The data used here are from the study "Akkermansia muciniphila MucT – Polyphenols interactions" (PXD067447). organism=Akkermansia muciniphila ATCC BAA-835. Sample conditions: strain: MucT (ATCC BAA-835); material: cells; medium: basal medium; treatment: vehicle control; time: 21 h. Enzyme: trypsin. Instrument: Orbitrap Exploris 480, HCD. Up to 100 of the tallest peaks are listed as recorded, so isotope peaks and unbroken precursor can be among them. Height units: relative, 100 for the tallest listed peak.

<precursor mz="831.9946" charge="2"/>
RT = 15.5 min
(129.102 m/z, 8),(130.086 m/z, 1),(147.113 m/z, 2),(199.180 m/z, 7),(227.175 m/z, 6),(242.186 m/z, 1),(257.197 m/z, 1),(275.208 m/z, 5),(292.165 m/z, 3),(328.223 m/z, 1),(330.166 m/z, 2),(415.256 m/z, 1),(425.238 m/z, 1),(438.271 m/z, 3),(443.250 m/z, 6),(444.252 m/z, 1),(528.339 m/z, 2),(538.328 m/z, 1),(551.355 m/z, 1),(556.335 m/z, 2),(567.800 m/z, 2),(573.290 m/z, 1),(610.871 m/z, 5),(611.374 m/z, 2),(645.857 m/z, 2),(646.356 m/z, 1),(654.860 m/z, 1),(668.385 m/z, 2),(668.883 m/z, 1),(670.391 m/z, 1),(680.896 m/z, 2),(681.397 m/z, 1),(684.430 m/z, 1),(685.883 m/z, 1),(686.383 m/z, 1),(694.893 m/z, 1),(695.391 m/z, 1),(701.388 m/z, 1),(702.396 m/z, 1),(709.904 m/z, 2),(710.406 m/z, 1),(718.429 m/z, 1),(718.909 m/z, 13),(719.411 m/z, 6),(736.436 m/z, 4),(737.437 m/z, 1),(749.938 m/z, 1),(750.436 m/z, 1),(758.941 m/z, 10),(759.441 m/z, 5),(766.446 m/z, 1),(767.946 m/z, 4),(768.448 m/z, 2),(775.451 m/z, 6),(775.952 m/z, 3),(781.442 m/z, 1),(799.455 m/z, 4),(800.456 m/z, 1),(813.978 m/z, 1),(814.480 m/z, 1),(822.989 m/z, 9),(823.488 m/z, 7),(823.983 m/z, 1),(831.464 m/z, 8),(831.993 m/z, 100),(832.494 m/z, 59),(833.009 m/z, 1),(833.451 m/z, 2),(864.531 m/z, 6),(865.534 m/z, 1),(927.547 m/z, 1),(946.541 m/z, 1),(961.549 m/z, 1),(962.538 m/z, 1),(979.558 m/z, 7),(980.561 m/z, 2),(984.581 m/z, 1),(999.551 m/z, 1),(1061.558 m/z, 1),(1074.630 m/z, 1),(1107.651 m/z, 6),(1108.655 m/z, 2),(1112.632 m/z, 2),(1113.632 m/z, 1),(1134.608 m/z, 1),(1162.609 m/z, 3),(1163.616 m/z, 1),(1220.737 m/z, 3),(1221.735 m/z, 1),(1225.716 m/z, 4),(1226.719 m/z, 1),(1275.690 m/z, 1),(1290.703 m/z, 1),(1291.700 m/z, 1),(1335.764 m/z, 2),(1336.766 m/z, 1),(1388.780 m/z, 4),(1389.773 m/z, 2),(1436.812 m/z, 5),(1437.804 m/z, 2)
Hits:
1) ILTDLKDKGQLYKK 0.99
PTMs: none
Chemical formula: C76H131N19O22
Error: +1.8 ppm
Explained intensity: 90%
Cleavages seen: 13 of 13
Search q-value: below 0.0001
Measured neutral mass: 1661.975 Da
Peak annotations:
| m/z | ion |
|---|---|
| 129.102 | y1-H2O |
| 130.086 | y1-NH3 |
| 147.113 | y1 |
| 199.180 | a2 |
| 227.175 | b2 |
| 242.186 | LK internal |
| 257.197 | y2-H2O |
| 275.208 | y2 |
| 292.165 | YK internal |
| 328.223 | b3 |
| 330.166 | LTD internal |
| 415.256 | a4 |
| 425.238 | b4-H2O |
| 438.271 | y3 |
| 443.250 | b4 |
| 444.252 | b4 iso1 |
| 528.339 | a5 |
| 538.328 | b5-H2O |
| 551.355 | y4 |
| 556.335 | b5 |
| 610.871 | y10^2+ |
| 611.374 | y10^2+ iso1 |
| 668.385 | y11^2+ |
| 668.883 | y11^2+ iso1 |
| 684.430 | b6 |
| 685.883 | b12-H2O^2+ |
| 686.383 | b12-NH3^2+ |
| 694.893 | b12^2+ |
| 695.391 | b12^2+ iso1 |
| 709.904 | y12-H2O^2+ |
| 710.406 | y12-H2O^2+ iso1 |
| 718.909 | y12^2+ |
| 719.411 | y12^2+ iso1 |
| 736.436 | y6 |
| 737.437 | y6 iso1 |
| 749.938 | b13-H2O^2+ |
| 750.436 | b13-H2O^2+ iso1 |
| 758.941 | b13^2+ |
| 759.441 | b13^2+ iso1 |
| 766.446 | y13-H2O^2+ |
| 775.451 | y13^2+ |
| 775.952 | y13^2+ iso1 |
| 781.442 | b7-H2O |
| 799.455 | b7 |
| 800.456 | b7 iso1 |
| 822.989 | p-H2O^2+ |
| 823.488 | p-H2O^2+ iso1 |
| 823.983 | p-H2O^2+ iso2 |
| 831.993 | p^2+ |
| 832.494 | p^2+ iso1 |
| 864.531 | y7 |
| 865.534 | y7 iso1 |
| 927.547 | b8 |
| 961.549 | y8-H2O |
| 962.538 | y8-NH3 |
| 979.558 | y8 |
| 980.561 | y8 iso1 |
| 984.581 | b9 |
| 1107.651 | y9 |
| 1108.655 | y9 iso1 |
| 1112.632 | b10 |
| 1113.632 | b10 iso1 |
| 1220.737 | y10 |
| 1221.735 | y10 iso1 |
| 1225.716 | b11 |
| 1226.719 | b11 iso1 |
| 1335.764 | y11 |
| 1336.766 | y11 iso1 |
| 1388.780 | b12 |
| 1389.773 | b12 iso1 |
| 1436.812 | y12 |
| 1437.804 | y12 iso1 |